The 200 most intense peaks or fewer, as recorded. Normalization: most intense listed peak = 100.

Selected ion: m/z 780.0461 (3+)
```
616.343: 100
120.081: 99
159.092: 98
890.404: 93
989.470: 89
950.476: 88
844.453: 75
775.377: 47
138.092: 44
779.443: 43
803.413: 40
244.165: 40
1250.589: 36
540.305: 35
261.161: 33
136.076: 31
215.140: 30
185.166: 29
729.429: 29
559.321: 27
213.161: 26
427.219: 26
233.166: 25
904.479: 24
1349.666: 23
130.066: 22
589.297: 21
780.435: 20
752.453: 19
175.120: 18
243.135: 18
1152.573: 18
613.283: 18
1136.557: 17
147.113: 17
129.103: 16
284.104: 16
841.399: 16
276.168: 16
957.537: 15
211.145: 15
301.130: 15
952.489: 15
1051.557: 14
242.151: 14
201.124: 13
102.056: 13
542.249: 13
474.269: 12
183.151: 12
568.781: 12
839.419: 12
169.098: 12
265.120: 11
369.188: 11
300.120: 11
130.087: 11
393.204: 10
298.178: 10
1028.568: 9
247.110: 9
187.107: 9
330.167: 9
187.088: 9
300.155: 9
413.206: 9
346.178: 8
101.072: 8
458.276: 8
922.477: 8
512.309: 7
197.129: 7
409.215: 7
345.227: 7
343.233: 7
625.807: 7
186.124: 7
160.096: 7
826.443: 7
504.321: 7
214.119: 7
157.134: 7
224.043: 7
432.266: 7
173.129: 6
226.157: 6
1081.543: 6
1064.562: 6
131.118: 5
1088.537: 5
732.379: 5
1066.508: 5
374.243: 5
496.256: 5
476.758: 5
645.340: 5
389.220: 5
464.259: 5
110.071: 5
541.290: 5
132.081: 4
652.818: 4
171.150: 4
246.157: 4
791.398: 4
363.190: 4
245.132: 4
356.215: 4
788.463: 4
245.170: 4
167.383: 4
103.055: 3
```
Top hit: RPDYISAFWNVVN(+0.98)WDEVAR (near certain, 99%)
Elemental formula: C108H152N28O31; Theoretical neutral mass: 2337.1178 Da; Precursor error: -0.6 ppm; Intensity explained: 40%; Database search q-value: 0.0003; Protein: Superoxide dismutase [Mn] (sodA, P54375); Protein's organism: Bacillus subtilis
Assigned peaks: {"102.056": "E immonium", "120.081": "F immonium", "136.076": "Y immonium", "159.092": "W immonium", "160.096": "W immonium iso1", "175.120": "y1", "246.157": "y2", "300.155": "int(EVA)", "345.227": "y3", "369.188": "b3", "393.204": "b7-H2O++", "474.269": "y4", "568.781": "b9++", "589.297": "y5", "625.807": "b10++", "645.340": "b5", "732.379": "b6", "775.377": "y6", "803.413": "b7", "890.404": "y7", "922.477": "a8", "950.476": "b8", "989.470": "y8", "1088.537": "y9", "1136.557": "b9", "1250.589": "b10", "1349.666": "b11"}

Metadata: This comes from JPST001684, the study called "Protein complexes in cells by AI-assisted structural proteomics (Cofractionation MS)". Species of origin: Bacillus subtilis subsp. subtilis str. 168. The sample: strain: 168. Proteolysis: trypsin. Measured on Q Exactive.